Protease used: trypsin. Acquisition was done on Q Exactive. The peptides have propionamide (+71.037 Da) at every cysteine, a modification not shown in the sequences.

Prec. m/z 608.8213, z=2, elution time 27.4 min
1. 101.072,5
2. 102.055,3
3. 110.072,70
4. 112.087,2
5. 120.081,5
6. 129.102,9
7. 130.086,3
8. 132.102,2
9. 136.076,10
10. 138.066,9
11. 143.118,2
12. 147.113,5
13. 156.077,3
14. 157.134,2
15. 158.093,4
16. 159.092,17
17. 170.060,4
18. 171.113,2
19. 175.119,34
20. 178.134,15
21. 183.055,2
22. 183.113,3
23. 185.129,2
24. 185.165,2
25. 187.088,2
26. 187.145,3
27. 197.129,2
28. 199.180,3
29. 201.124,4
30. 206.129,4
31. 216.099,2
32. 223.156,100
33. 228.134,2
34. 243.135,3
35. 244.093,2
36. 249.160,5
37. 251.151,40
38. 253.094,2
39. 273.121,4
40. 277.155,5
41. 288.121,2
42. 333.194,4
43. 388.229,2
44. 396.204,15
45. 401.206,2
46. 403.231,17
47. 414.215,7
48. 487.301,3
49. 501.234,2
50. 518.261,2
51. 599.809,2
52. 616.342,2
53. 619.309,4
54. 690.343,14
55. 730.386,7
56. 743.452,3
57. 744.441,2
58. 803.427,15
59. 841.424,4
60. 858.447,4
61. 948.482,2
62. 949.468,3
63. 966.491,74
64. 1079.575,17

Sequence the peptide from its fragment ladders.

The 2+ precursor at m/z 608.8213 corresponds to a neutral mass of 1215.628 Da.

In the y series, reading runs from the C-terminus and begins at water plus a proton (19.018):
y1 175.119: +156.101 = R
y3 403.231: +228.112 = a gap (could be D + L/I, or E + V, or M + P, in either order)
y4 518.261: +115.030 = D
y5 619.309: +101.048 = T
y6 690.343: +71.034 = A
y7 803.427: +113.084 = L/I
y8 966.491: +163.064 = Y
y9 1079.575: +113.084 = L/I
Subtracting the last y ion from MH+: 137.06 = H

b series read N-terminus first; origin at a proton (1.007):
b2 251.151: +250.144 = a gap (could be H + L/I, in either order)
b3 414.215: +163.064 = Y

These steps get as far as HLYLATD[228.112 Da]R, leaving the gaps open. Mass does not tell L from I, so L stands for either.

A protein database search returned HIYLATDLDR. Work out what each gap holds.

LD accounts for the 228.112 gap (calc. 228.111).
Calculated mass 1215.625 Da; observed 1215.628 Da.

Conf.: 0.99
Fragment ions: imm(H) at 110.072, imm(R-NH3) at 112.087, imm(Y) at 136.076, int(LA-CO) at 157.134, y1-NH3 at 158.093, y1 at 175.119, int(LA) at 185.129, a2 at 223.156, int(IY-CO) at 249.160, b2 at 251.151, y2-NH3 at 273.121, int(IY) at 277.155, int(ATD) at 288.121, b3-H2O at 396.204, int(LATD) at 401.206, y3 at 403.231, b3 at 414.215, y4-NH3 at 501.234, y4 at 518.261, precursor-H2O²⁺ at 599.809, y5 at 619.309, y6 at 690.343, y7 at 803.427, y8-H2O at 948.482, y8-NH3 at 949.468, y8 at 966.491, y9 at 1079.575